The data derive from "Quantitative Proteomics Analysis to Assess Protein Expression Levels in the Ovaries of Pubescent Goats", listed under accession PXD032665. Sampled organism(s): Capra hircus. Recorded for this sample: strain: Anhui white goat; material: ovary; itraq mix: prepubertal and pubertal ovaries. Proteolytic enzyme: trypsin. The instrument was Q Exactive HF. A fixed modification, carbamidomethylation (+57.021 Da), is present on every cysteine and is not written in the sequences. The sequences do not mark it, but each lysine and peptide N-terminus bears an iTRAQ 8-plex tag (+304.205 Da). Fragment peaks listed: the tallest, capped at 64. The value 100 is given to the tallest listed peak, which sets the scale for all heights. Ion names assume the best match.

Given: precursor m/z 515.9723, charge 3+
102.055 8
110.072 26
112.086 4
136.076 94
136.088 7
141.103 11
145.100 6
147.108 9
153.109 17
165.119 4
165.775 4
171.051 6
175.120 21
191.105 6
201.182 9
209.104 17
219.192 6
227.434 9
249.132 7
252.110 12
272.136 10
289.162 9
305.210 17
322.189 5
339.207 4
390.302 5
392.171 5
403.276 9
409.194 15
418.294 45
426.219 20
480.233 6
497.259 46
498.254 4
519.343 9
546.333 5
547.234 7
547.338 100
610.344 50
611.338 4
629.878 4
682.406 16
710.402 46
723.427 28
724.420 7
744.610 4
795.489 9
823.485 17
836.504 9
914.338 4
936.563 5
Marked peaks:
  175.120 y1
  289.162 y2
  426.219 y3
  497.259 y4
  249.132 y4++
  610.344 y5
  723.427 y6
  836.504 y7
  418.294 b1
  547.338 b2
  710.402 b3
  823.485 b4
  936.563 b5
  272.136 y2-NH3
  409.194 y3-NH3
  480.233 y4-NH3
  390.302 a1
  519.343 a2
  682.406 a3
  795.489 a4
  209.104 int(AH)
  252.110 int(HN)
  322.189 int(LAH)
  102.055 imm E
  110.072 imm H
  112.086 imm R-NH3
  136.076 imm Y
  305.210 cleaved tag
Call: LEYLLLAHNR
Est. probability: 0.99
Alternative assignments: none found
Calculated mass: 1544.8982 Da
Precursor error: -2.0 ppm
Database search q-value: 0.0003